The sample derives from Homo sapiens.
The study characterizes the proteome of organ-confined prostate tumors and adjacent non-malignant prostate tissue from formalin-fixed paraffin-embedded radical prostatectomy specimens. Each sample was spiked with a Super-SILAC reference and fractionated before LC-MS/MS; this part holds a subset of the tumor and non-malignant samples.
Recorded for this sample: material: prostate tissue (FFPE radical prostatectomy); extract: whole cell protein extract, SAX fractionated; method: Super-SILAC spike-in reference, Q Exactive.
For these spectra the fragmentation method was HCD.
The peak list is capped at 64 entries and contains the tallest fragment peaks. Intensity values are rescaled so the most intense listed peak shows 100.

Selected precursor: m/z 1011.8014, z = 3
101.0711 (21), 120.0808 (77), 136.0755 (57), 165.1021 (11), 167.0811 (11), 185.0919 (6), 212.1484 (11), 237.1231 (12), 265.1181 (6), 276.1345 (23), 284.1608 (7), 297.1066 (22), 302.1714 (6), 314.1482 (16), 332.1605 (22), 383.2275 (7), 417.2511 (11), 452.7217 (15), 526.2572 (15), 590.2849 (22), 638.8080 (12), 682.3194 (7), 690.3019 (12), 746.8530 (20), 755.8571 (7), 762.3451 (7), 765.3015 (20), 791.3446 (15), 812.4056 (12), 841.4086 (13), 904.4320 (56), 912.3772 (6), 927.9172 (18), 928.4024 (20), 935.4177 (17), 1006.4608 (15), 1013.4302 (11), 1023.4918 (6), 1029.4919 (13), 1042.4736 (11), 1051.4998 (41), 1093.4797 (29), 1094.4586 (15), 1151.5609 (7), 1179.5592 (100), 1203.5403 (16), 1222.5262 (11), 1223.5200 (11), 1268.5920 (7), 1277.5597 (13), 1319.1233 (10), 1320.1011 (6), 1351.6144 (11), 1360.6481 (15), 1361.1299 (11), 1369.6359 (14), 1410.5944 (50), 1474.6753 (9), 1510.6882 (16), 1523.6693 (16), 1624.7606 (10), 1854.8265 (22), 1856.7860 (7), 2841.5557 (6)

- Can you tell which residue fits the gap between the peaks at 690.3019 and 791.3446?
  They sit 101.0427 apart, and that matches threonine (T) (residue mass 101.0477).

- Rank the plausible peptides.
  FRC(+57.02)PETLFQPSFIGMESAGIHETTYN(+0.98) (confident, 99%)

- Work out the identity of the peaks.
  101.0711: Q immonium
120.0808: F immonium
136.0755: Y immonium
167.0811: int. PS-H2O
185.0919: int. PS
237.1231: int. TY-CO
265.1181: int. TY
276.1345: int. FQ
297.1066: y2
314.1482: int. PSF-H2O
332.1605: int. PSF
452.7217: b7²⁺
526.2572: b8²⁺
590.2849: b9²⁺
638.8080: b10²⁺
682.3194: b11²⁺
690.3019: b5
746.8530: b12-H2O²⁺
755.8571: b12²⁺
762.3451: y14²⁺
765.3015: y6
791.3446: b6
812.4056: b13²⁺
904.4320: b7
927.9172: y17²⁺
935.4177: y8
1006.4608: y9
1051.4998: b8
1093.4797: y10
1151.5609: a9
1179.5592: b9
1222.5262: y11
1223.5200: y11 M+1
1360.6481: b24-NH3²⁺
1410.5944: y13
1510.6882: b12
1523.6693: y14
1854.8265: y17